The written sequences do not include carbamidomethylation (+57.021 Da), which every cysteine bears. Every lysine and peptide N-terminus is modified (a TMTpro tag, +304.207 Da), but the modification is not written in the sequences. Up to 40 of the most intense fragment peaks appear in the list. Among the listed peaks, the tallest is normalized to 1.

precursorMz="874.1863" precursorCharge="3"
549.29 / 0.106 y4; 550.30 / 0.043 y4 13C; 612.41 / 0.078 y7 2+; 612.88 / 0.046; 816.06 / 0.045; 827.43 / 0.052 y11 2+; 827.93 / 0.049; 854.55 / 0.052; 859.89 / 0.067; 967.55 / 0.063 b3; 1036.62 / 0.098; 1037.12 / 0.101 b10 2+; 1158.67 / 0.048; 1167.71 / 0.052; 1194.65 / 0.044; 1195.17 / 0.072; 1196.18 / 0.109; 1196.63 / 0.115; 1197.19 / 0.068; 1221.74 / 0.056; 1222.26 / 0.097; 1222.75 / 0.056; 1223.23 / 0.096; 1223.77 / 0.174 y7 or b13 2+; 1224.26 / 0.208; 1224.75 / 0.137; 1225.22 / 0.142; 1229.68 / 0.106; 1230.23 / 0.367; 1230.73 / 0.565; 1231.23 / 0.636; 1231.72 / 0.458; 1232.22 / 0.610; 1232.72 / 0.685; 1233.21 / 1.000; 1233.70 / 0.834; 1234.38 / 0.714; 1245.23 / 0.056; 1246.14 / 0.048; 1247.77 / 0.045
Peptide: TKELTSELKENFIR, probability 60%
Measured neutral mass: 2619.537 Da

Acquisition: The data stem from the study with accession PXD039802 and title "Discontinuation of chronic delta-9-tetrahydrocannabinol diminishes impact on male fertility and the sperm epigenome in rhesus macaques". The sample analysed here came from Macaca mulatta. Adult male rhesus macaques consumed daily THC edibles with stepwise dose increases, then stopped THC; each animal served as its own control. Seminal fluid was sampled before THC, at moderate and heavy THC doses, and after discontinuation, and compared by TMT quantitative proteomics. Recorded for this sample: run type: fraction series; material: seminal fluid; mixed conditions: pre-THC, moderate THC, heavy THC and post-discontinuation samples plus pooled reference. The protein sample was treated with trypsin for digestion. Measurements were performed with Orbitrap Fusion as the instrument. Fragment masses are of low resolution, good to about 0.5 m/z.